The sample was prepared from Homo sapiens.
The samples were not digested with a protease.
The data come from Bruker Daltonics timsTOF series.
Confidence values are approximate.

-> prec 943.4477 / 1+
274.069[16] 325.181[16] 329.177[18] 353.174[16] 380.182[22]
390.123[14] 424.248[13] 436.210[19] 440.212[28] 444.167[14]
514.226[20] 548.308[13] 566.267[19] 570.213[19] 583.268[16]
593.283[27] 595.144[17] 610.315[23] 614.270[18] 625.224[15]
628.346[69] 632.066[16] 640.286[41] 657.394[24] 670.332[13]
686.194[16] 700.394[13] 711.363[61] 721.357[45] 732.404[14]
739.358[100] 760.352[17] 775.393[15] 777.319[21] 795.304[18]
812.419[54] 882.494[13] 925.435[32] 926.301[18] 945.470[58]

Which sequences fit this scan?
* GEEPVAGVW, probability 99%

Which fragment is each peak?
628.346 = y6; 583.268 = b6; 640.286 = b7; 739.358 = b8; 721.357 = b8-H2O; 711.363 = a8; 925.435 = precursor-H2O

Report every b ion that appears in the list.
b6, b7 and b8.

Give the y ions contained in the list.
y6.